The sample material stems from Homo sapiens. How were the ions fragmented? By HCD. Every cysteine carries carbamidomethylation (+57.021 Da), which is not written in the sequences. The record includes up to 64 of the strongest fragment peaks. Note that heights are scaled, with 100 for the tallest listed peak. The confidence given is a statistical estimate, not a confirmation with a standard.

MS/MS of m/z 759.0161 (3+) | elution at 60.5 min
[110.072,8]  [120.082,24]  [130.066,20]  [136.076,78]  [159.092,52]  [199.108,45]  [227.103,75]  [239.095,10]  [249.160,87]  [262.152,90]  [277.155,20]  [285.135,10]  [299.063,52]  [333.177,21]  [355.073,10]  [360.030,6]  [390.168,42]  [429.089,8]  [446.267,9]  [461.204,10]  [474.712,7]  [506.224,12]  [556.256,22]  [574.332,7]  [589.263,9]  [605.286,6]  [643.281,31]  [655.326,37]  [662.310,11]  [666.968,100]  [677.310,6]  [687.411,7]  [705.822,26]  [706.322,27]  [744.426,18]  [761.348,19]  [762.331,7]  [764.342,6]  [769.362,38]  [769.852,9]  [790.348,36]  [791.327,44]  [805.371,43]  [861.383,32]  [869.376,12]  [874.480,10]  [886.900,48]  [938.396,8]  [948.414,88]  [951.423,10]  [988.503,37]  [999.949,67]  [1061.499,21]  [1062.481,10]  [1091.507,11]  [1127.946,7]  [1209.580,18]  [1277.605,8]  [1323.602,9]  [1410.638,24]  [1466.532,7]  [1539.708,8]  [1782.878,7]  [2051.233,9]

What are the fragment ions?
110.07 (H immonium), 120.08 (F immonium), 136.08 (Y immonium), 199.11 (internal PE-CO), 227.10 (internal PE), 249.16 (a2), 262.15 (y2), 277.16 (b2), 285.14 (internal FH), 390.17 (internal YPE), 461.20 (internal PEYA), 474.71 (y8²⁺), 506.22 (y4), 589.26 (internal PEYAQ), 643.28 (y5), 662.31 (y11²⁺), 666.97 (y17³⁺), 705.82 (y12²⁺), 706.32 (y12²⁺ M+1), 761.35 (y13-NH3²⁺), 769.85 (y13²⁺), 790.35 (y6), 805.37 (y14²⁺), 861.38 (y7), 886.90 (y15²⁺), 948.41 (y8), 951.42 (y16²⁺), 999.95 (y17²⁺), 1061.50 (y9), 1323.60 (y11), 1410.64 (y12)

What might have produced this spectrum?
LYPEYAQSDFISAFHEDSR [confident, 99%]